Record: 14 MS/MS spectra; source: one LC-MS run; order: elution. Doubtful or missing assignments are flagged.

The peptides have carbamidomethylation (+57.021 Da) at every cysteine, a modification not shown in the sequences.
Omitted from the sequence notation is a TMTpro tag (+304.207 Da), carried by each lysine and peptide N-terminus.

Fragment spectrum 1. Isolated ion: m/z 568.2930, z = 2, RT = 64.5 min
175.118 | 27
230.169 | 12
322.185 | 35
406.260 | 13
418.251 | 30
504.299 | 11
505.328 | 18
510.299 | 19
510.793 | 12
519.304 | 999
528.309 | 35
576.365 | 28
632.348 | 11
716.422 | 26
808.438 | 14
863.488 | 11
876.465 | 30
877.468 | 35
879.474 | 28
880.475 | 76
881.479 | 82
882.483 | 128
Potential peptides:
#1 TVAAS(+79.97)FR (confidence 75%)
#2 something unlisted (confidence 25%)
Observed mass: 1134.571 Da
Identified fragments:
mz,ion
175.118,y1
322.185,y2
406.260,b1
505.328,b2
519.304,prec-H3PO4++
576.365,b3
632.348,y6-H3PO4
716.422,b5-H3PO4
863.488,b6-H3PO4

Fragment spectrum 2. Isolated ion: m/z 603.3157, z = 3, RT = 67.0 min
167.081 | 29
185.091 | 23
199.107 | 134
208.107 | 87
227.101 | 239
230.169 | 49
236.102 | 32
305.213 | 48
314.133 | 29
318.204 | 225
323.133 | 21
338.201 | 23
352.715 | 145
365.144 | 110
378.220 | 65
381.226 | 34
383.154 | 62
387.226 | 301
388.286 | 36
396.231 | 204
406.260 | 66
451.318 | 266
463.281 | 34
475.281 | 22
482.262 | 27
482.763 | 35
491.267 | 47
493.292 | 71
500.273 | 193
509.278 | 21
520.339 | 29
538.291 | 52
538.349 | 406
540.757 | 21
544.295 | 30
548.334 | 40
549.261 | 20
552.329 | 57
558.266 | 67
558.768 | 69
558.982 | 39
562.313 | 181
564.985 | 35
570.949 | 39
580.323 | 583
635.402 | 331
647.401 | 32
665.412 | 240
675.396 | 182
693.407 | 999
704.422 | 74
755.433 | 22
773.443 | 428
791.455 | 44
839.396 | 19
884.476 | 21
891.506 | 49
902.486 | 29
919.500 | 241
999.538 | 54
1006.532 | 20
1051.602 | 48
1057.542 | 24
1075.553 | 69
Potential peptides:
#1 TSSLPESS(+79.97)PSK (confidence 99%)
Calculated monoisotopic mass: 1806.9262 Da; Observed mass: 1806.925 Da
Identified fragments:
mz,ion
167.081,PS-H2O internal
185.091,PS internal
199.107,PE-CO internal
227.101,PE internal
305.213,cleaved tag
314.133,PES internal
318.204,y3++
352.715,y4-H3PO4++
396.231,y5-H3PO4++
406.260,b1
451.318,y1
475.281,b2-H2O
493.292,b2
509.278,y7-H3PO4++
520.339,y2-H2O
538.349,y2
549.261,y7-H2O++
552.329,a3
558.266,y7++
558.768,y7++ M+1
562.313,b3-H2O
580.323,b3
635.402,y3
665.412,a4
675.396,b4-H2O
693.407,b4
704.422,y4-H3PO4
791.455,y5-H3PO4
891.506,a6
919.500,b6
1006.532,b7
1075.553,b8-H3PO4

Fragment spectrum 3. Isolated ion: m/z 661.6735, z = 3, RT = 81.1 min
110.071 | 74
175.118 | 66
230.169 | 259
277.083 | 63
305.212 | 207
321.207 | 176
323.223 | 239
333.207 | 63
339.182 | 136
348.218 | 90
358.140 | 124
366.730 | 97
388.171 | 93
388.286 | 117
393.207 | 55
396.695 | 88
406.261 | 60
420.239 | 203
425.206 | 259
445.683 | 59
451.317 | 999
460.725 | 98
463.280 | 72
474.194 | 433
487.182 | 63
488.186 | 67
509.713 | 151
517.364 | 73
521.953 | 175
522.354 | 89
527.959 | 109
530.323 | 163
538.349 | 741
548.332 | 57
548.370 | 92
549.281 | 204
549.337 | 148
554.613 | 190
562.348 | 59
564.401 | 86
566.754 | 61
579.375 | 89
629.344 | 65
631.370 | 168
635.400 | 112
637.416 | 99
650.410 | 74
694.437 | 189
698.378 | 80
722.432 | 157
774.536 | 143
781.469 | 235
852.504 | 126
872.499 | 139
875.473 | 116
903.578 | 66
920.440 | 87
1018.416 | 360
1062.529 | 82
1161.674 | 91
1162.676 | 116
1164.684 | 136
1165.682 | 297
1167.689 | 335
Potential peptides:
#1 GS(+79.97)VM(+15.99)DGAIASGVSK (confidence 90%)
Calculated monoisotopic mass: 1982.0041 Da; Observed mass: 1981.999 Da
Identified fragments:
mz,ion
305.212,cleaved tag
451.317,y1
530.323,b3-H3PO4
538.349,y2
637.416,y3
694.437,y4
781.469,y5
852.504,y6
920.440,b7-H3PO4
1018.416,b7

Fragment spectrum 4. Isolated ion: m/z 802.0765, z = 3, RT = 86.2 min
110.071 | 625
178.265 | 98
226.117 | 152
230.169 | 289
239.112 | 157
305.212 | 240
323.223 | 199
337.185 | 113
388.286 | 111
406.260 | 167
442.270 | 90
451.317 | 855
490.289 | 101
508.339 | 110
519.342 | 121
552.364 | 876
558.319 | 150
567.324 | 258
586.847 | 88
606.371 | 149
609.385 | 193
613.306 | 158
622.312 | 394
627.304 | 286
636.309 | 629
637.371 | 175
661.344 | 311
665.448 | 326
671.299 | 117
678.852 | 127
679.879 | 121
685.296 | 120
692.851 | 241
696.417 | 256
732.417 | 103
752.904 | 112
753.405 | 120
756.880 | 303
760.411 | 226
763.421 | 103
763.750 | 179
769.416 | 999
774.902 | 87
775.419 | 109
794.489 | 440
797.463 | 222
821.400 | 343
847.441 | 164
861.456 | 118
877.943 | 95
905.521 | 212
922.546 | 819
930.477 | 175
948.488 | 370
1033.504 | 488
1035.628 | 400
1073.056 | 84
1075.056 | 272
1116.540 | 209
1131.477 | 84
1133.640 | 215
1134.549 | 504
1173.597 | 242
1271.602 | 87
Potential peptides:
#1 TLSGS(+79.97)EGDTHIQEITK (confidence 90%)
#2 TLS(+79.97)GSEGDTHIQEITK (confidence 5%)
Positional isomers that this scan does not fully resolve.
Calculated monoisotopic mass: 2403.2180 Da; Observed mass: 2403.208 Da
Identified fragments (top candidate):
mz,ion
110.071,immonium H
239.112,TH internal
305.212,cleaved tag
406.260,b1
451.317,y1
519.342,b2
552.364,y2
586.847,y7++
606.371,b3
636.309,b10-H3PO4++
637.371,y8++
665.448,y3
685.296,b10++
692.851,b11-H3PO4++
732.417,b5-H3PO4
756.880,b12-H3PO4++
769.416,prec-H3PO4+++
794.489,y4
821.400,b13-H3PO4++
861.456,b6-H3PO4
877.943,b14-H3PO4++
905.521,y5-NH3
922.546,y5
1033.504,b8-H3PO4
1035.628,y6
1131.477,b8
1134.549,b9-H3PO4
1271.602,b10-H3PO4

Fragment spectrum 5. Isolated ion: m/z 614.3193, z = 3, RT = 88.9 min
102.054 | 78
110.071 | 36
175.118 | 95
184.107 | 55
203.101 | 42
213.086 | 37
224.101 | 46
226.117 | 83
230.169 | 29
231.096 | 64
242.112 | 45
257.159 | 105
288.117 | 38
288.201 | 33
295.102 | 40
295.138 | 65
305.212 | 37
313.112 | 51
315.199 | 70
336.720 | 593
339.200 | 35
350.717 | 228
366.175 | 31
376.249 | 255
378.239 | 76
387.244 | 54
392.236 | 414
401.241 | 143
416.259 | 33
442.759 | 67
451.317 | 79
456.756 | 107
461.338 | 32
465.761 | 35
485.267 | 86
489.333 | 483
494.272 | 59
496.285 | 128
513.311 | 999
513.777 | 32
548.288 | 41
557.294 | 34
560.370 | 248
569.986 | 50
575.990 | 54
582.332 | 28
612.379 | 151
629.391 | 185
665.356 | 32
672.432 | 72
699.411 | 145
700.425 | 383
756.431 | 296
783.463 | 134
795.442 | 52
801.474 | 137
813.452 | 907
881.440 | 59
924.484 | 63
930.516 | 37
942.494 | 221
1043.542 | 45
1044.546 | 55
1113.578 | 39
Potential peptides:
#1 AIAS(+79.97)ATEGGSVPQIR (confidence 99%)
Calculated monoisotopic mass: 1839.9416 Da; Observed mass: 1839.936 Da
Identified fragments:
mz,ion
102.054,immonium E
175.118,y1
203.101,TE-CO internal
213.086,TE-H2O internal
226.117,PQ internal
231.096,TE internal
257.159,y4++
288.117,TEG internal
288.201,y2
305.212,cleaved tag
339.200,PQI internal
376.249,b1
416.259,y3
461.338,a2
489.333,b2
496.285,y4-NH3
513.311,y4
560.370,b3
612.379,y5
629.391,b4-H3PO4
699.411,y6
700.425,b5-H3PO4
756.431,y7
795.442,y8-H2O
801.474,b6-H3PO4
813.452,y8
881.440,b6-H2O
924.484,y9-H2O
930.516,b7-H3PO4
942.494,y9
1043.542,y10
1044.546,y10 M+1

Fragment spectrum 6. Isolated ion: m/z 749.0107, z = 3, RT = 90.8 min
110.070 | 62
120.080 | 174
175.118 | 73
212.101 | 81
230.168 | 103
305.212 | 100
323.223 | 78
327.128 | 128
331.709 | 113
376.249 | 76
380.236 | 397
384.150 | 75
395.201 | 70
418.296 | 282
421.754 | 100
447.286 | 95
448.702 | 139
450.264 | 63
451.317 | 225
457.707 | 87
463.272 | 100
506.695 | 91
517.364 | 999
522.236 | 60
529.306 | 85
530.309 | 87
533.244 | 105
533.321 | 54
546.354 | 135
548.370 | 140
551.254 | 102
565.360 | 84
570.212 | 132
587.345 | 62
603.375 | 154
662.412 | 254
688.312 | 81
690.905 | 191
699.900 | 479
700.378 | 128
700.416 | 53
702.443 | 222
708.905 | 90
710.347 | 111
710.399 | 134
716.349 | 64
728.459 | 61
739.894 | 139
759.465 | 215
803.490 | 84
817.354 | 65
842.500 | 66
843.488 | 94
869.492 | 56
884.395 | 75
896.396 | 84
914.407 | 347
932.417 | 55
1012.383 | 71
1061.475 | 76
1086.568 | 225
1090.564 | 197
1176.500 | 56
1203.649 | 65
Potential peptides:
#1 LVPNDGADFPEHS(+79.97)SYGR (confidence 55%)
#2 LVPNDGADFPEHSS(+79.97)YGR (confidence 45%)
Positional isomers that this scan does not fully resolve.
Observed mass: 2244.010 Da
Identified fragments (top candidate):
mz,ion
110.070,immonium H
120.080,immonium F
175.118,y1
305.212,cleaved tag
327.128,PND internal
384.150,PNDG internal
395.201,y3
418.296,b1
457.707,y8-H3PO4++
506.695,y8++
517.364,b2
551.254,y5-H3PO4
570.212,PNDGAD internal
688.312,y6-H3PO4
716.349,prec-H3PO4+++
728.459,b4
817.354,y7-H3PO4
843.488,b5
914.407,y8-H3PO4
1012.383,y8
1061.475,y9-H3PO4
1086.568,b8
1176.500,y10-H3PO4

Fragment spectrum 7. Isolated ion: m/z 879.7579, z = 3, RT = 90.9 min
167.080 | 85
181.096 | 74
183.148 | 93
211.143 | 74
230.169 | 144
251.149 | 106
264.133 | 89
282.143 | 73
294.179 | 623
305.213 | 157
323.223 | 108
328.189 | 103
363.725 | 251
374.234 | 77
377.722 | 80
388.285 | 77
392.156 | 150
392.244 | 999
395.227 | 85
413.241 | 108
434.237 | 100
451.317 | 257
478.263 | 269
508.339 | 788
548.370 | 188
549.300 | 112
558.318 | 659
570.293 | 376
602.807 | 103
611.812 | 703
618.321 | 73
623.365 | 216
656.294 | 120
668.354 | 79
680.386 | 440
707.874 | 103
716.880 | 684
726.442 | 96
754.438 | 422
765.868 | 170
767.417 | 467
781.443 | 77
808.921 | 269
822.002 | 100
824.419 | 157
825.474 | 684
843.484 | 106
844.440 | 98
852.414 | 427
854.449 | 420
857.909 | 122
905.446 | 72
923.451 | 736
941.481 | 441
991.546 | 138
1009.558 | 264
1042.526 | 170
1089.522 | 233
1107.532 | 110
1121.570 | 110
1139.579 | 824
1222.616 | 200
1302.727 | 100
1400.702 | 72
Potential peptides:
#1 SPS(+79.97)PVAPSPLT(+79.97)PTSSSGDGK (confidence 98%)
Calculated monoisotopic mass: 2636.2633 Da; Observed mass: 2636.252 Da
Identified fragments:
mz,ion
183.148,PL-CO internal
211.143,PL internal
264.133,PSP-H2O internal
282.143,PSP internal
305.213,cleaved tag
392.156,PLT(+79.97) internal
392.244,b1
395.227,PSPL internal
451.317,y1
508.339,y2
549.300,PVAPSP internal
558.318,b3-H3PO4
570.293,y9++
611.812,y10-H3PO4++
623.365,y3
656.294,b3
668.354,y11-H3PO4++
680.386,y4
716.880,y12-H3PO4++
754.438,b5-H3PO4
765.868,y12++
767.417,y5
808.921,y14-H3PO4++
824.419,a5
825.474,b6-H3PO4
844.440,y15-H3PO4++
852.414,b5
854.449,y6
857.909,y14++
905.446,b6-H2O
923.451,b6
941.481,y7
1009.558,b8-H3PO4
1042.526,y8
1089.522,b8-H2O
1107.532,b8
1121.570,y9-H2O
1139.579,y9
1222.616,y10-H3PO4
1400.702,b11-H3PO4

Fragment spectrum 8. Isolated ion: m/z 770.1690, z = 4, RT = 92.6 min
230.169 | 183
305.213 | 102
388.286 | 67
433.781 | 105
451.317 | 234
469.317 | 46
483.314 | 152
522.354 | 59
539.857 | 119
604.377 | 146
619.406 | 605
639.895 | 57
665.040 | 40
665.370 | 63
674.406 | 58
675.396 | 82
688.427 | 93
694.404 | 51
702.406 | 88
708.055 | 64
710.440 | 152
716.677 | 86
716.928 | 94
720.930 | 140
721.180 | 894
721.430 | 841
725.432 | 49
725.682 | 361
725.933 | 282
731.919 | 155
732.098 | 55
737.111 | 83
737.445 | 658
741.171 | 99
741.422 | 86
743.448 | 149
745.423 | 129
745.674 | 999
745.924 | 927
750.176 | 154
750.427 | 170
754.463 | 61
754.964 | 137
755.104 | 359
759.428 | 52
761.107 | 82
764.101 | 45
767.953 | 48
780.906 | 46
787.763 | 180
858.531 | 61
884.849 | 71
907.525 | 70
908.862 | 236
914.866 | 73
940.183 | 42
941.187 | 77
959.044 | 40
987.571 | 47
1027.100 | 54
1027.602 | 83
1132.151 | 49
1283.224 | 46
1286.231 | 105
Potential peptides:
#1 KEVIEAS(+79.97)DKEGLS(+79.97)PAK (confidence 99%)
Calculated monoisotopic mass: 3076.6605 Da; Observed mass: 3076.647 Da
Identified fragments:
mz,ion
305.213,cleaved tag
433.781,b2++
451.317,y1
483.314,b3++
522.354,y2
539.857,b4++
604.377,b5++
619.406,y3
639.895,b6++
665.040,b9+++
665.370,b9+++ M+1
674.406,b7-H3PO4++
688.427,y4-H3PO4
708.055,b10+++
710.440,y8-H3PO4++
731.919,b8-H3PO4++
745.674,prec-H3PO4++++
745.924,prec-H3PO4++++ M+1
750.427,y8-H2O++
759.428,y8++
767.953,y9-H3PO4++
780.906,b8++
858.531,y6-H3PO4
987.571,y7-H3PO4

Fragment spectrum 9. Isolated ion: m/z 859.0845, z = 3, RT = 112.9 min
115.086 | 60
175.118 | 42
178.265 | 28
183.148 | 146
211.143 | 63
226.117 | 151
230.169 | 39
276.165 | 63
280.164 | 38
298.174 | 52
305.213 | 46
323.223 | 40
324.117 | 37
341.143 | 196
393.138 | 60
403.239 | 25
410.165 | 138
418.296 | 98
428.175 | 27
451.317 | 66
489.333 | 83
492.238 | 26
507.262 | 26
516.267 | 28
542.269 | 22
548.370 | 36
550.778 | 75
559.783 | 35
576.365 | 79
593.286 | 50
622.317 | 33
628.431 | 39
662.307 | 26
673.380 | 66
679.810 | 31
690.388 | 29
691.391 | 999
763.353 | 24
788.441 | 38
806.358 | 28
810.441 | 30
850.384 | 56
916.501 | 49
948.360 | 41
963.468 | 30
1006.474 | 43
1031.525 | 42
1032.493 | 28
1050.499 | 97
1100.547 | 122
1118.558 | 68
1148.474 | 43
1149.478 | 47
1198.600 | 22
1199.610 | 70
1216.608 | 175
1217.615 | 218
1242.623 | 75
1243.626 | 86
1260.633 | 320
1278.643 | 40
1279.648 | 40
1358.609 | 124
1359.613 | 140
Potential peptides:
#1 LASDPQDSVPISLSTS(+79.97)TSETR (confidence 80%)
#2 LASDPQDSVPISLST(+79.97)STSETR (confidence 10%)
#3 LASDPQDSVPISLS(+79.97)TSTSETR (confidence 5%)
Positional isomers that this scan does not fully resolve.
Observed mass: 2574.232 Da
Identified fragments (top candidate):
mz,ion
175.118,y1
183.148,PI-CO internal
211.143,PI internal
226.117,PQ internal
276.165,y2
280.164,PIS-H2O internal
298.174,PIS internal
305.213,cleaved tag
341.143,DPQ internal
418.296,b1
428.175,SDPQ internal
489.333,b2
492.238,y4
548.370,a3
576.365,b3
593.286,y5
662.307,y6-H3PO4
673.380,b4-H2O
679.810,y12++
691.391,b4
763.353,y7-H3PO4
788.441,b5
850.384,y8-H3PO4
916.501,b6
948.360,y8
963.468,y9-H3PO4
1031.525,b7
1050.499,y10-H3PO4
1100.547,b8-H2O
1118.558,b8
1148.474,y10
1149.478,y10 M+1
1199.610,b9-H2O
1217.615,b9
1260.633,y12-H3PO4
1358.609,y12
1359.613,y12 M+1

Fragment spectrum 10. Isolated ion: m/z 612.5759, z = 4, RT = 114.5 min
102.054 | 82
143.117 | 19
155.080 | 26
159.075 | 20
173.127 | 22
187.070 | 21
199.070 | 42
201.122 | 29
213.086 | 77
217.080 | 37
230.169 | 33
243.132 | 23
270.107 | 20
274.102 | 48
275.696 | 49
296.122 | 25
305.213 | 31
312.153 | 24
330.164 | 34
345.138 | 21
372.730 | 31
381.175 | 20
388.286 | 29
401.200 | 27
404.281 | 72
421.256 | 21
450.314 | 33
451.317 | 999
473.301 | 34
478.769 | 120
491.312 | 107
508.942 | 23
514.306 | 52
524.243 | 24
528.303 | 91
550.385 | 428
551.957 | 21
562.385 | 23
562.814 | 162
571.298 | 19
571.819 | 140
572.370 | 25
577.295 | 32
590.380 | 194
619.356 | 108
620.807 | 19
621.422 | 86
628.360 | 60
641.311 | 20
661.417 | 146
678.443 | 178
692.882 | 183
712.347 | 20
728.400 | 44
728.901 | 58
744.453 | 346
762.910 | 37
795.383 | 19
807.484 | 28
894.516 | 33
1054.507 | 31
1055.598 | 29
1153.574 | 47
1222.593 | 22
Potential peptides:
#1 VSVAT(+79.97)PDVSLEASEGAVK (confidence 99%)
Calculated monoisotopic mass: 2446.2853 Da; Observed mass: 2446.274 Da
Identified fragments:
mz,ion
102.054,immonium E
159.075,AS internal
173.127,SL-CO internal
187.070,EG internal
199.070,SE-H2O internal
201.122,SL internal
213.086,PD internal
217.080,SE internal
243.132,LE internal
274.102,SEG internal
275.696,y2++
305.213,cleaved tag
312.153,PDV internal
330.164,SLE internal
345.138,ASEG internal
401.200,SLEA internal
404.281,b1
451.317,y1
473.301,b2-H2O
491.312,b2
550.385,y2
562.385,a3
572.370,b3-H2O
590.380,b3
621.422,y3
641.311,PDVSLE internal
661.417,b4
678.443,y4
744.453,b5-H3PO4
807.484,y5
894.516,y6
1054.507,b7
1055.598,b8-H3PO4
1153.574,b8
1222.593,b9-H2O

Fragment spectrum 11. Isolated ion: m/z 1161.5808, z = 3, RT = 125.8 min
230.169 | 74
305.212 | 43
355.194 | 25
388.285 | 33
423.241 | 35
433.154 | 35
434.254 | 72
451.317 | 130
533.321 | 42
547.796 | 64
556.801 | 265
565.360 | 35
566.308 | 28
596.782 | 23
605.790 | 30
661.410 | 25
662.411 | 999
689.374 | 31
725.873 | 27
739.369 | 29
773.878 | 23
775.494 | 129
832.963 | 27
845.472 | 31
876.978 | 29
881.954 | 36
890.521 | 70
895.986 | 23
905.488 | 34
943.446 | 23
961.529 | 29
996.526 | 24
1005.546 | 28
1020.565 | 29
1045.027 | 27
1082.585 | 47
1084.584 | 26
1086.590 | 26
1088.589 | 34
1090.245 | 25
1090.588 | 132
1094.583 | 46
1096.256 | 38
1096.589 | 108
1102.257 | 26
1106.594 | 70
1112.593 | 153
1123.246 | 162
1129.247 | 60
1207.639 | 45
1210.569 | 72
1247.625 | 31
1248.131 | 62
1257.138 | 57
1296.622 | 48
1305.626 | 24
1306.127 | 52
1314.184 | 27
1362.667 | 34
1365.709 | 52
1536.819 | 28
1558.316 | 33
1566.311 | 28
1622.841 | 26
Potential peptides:
#1 EVS(+79.97)SRPST(+79.97)PGLSVVSGISATSEDIPNK (confidence 35%)
#2 EVSS(+79.97)RPST(+79.97)PGLSVVSGISATSEDIPNK (confidence 30%)
#3 EVS(+79.97)SRPS(+79.97)TPGLSVVSGISATSEDIPNK (confidence 15%)
#4 EVSS(+79.97)RPS(+79.97)TPGLSVVSGISATSEDIPNK (confidence 15%)
Positional isomers that this scan does not fully resolve.
Observed mass: 3481.721 Da
Identified fragments (top candidate):
mz,ion
305.212,cleaved tag
355.194,PGLS internal
423.241,b5-H3PO4++
433.154,TSED internal
434.254,b1
451.317,y1
533.321,b2
565.360,y2
605.790,b8-H3PO4++
662.411,y3
689.374,b4-H3PO4
739.369,b11-H3PO4++
775.494,y4
845.472,b5-H3PO4
881.954,b14-H3PO4++
890.521,y5
943.446,b5
1088.589,y7-H2O
1106.594,y7
1207.639,y8
1210.569,b8-H3PO4
1305.626,b23-H3PO4++
1306.127,b23-H3PO4++ M+1
1365.709,y10
1622.841,y13

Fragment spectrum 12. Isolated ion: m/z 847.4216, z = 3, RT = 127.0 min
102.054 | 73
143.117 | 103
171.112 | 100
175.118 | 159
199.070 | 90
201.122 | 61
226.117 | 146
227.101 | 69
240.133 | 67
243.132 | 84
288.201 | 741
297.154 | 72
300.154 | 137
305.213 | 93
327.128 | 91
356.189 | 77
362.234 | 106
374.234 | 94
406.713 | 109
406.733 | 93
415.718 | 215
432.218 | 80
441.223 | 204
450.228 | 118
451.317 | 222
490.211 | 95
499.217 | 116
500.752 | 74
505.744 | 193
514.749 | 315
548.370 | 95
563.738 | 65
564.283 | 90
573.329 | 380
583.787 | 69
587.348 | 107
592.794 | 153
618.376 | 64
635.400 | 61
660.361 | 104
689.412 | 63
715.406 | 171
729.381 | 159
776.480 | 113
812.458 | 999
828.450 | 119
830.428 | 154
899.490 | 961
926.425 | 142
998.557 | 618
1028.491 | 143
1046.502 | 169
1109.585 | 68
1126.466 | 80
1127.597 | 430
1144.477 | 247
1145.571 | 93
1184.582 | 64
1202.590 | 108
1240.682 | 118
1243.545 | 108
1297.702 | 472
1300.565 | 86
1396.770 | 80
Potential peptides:
#1 GPNSS(+79.97)TSEVGLEVSPGAALDLR (confidence 75%)
#2 GPNSST(+79.97)SEVGLEVSPGAALDLR (confidence 20%)
Positional isomers that this scan does not fully resolve.
Observed mass: 2539.243 Da
Identified fragments (top candidate):
mz,ion
102.054,immonium E
143.117,GL-CO internal
171.112,GL internal
175.118,y1
226.117,PGA internal
243.132,LE internal
288.201,y2
297.154,PGAA internal
300.154,GLE internal
305.213,cleaved tag
362.234,b1
406.733,y8++
573.329,b3
587.348,y5
660.361,b4
715.406,y7
729.381,b5-H3PO4
812.458,y8
830.428,b6-H3PO4
899.490,y9
998.557,y10
1046.502,b8-H3PO4
1109.585,y11-H2O
1126.466,b8-H2O
1127.597,y11
1144.477,b8
1145.571,b9-H3PO4
1202.590,b10-H3PO4
1240.682,y12
1243.545,b9
1297.702,y13
1300.565,b10
1396.770,y14

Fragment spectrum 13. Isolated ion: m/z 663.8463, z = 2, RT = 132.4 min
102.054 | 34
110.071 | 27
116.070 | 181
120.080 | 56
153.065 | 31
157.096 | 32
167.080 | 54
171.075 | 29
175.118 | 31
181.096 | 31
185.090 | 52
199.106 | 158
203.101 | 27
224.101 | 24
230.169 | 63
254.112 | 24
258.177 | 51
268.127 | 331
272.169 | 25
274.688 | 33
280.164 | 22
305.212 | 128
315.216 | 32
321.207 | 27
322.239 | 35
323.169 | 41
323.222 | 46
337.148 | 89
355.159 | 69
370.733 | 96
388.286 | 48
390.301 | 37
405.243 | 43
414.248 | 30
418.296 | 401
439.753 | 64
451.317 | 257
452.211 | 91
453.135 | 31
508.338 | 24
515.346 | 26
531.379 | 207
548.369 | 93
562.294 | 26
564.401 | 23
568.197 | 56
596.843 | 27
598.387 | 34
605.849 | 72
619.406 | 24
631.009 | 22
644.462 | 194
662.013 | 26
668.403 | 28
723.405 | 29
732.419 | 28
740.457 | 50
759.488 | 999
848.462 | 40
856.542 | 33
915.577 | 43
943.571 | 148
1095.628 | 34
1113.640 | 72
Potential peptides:
#1 LLLDPSST(+79.97)P (confidence 90%)
#2 LLLDPSS(+79.97)TP (confidence 5%)
Positional isomers that this scan does not fully resolve.
Calculated monoisotopic mass: 1325.6804 Da; Observed mass: 1325.678 Da
Identified fragments (top candidate):
mz,ion
116.070,y1
157.096,PS-CO internal
167.080,PS-H2O internal
185.090,PS internal
199.106,y2-H3PO4
305.212,cleaved tag
390.301,a1
418.296,b1
453.135,y4-H2O
531.379,b2
568.197,y5
644.462,b3
759.488,b4
856.542,b5
915.577,a6
943.571,b6
1113.640,b8-H3PO4

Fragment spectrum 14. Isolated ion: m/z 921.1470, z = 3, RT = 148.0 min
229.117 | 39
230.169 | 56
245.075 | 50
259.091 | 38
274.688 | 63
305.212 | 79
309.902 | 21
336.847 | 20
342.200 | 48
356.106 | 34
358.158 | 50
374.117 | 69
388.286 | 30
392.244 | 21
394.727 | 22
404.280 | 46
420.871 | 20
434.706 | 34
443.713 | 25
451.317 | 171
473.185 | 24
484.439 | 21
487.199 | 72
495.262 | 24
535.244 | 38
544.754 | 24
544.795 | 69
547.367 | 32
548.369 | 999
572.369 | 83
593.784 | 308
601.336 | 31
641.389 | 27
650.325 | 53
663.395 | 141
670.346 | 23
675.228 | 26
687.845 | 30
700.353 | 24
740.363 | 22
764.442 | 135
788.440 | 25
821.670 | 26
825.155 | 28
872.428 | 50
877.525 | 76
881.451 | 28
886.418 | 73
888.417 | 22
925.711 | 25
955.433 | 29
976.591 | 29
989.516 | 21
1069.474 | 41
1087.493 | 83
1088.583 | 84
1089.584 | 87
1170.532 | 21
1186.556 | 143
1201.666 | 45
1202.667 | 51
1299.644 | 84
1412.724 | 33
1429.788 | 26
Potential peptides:
#1 VS(+79.97)VSESNVLLDEEVLTDPK (confidence 90%)
Calculated monoisotopic mass: 2760.4331 Da; Observed mass: 2760.419 Da
Identified fragments:
mz,ion
229.117,LD internal
245.075,DE internal
259.091,EE internal
274.688,y2++
305.212,cleaved tag
342.200,LLD internal
356.106,DEE-H2O internal
358.158,LDE internal
374.117,DEE internal
404.280,b1
451.317,y1
473.185,DEEV internal
487.199,LDEE internal
548.369,y2
572.369,b3-H3PO4
663.395,y3
670.346,b3
764.442,y4
788.440,y11++
877.525,y5
886.418,b5
955.433,b6-H2O
976.591,y6
989.516,b7-H3PO4
1069.474,b7-H2O
1087.493,b7
1088.583,b8-H3PO4
1089.584,b8-H3PO4 M+1
1186.556,b8
1201.666,b9-H3PO4
1202.667,b9-H3PO4 M+1
1299.644,b9
1412.724,b10
1429.788,b11-H3PO4

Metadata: Phosphoproteomics runs (pSer/pThr/pTyr) of TMT-labelled multiplexed samples, acquired in several TMT batches, each fractionated before LC-MS. TMT-labelled peptides enriched for phosphopeptides (pS/pT/pY), fractionated, analysed by LC-MS with a 180 min gradient. Recorded for this sample: fraction: 6. enzyme=trypsin. These are HCD spectra.